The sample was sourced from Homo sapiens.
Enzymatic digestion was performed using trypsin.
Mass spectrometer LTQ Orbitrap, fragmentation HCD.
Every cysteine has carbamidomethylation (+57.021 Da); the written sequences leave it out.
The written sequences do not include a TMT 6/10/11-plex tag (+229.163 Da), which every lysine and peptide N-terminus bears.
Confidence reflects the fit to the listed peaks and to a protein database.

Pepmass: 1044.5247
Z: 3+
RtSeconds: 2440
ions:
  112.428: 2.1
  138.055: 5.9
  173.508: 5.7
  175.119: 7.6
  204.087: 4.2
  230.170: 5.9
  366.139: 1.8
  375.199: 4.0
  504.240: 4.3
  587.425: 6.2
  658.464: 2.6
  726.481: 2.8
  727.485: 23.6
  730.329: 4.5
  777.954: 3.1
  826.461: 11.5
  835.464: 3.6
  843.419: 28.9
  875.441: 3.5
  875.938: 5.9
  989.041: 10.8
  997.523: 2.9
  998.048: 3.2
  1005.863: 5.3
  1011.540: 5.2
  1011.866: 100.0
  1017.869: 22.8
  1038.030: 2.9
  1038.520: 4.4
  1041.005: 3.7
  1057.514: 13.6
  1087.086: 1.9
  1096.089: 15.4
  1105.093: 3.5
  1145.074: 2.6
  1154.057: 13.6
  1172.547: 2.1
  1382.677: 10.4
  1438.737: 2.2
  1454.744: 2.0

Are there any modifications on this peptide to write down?
Yes, modified as follows: phosphorylation on S3.

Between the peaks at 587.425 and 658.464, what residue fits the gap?
They sit 71.039 apart, and that matches alanine (A) (residue mass 71.037).

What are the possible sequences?
KAS(ph)PEAASTPRDPIDVDLPEEAER, almost certain

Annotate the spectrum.
y1	175.119
y3	375.199
y4	504.240
y6	730.329
y7	843.419
y9	1057.514
y10	1172.547
y12	1382.677
y15++	875.938
y19++	1041.005
y21++	1154.057
b1	587.425
b2	658.464
b12++	875.441
b15++	1038.030
b17++	1145.074
b3-H3PO4	727.485
b12-H3PO4++	826.461
b15-H3PO4++	989.041
b17-H3PO4++	1096.089
precursor-H3PO4+++	1011.866
precursor-H2O+++	1038.520
cleaved tag	230.170

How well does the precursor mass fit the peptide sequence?
Against the calculated m/z of 1044.5269, the error is -2.1 ppm.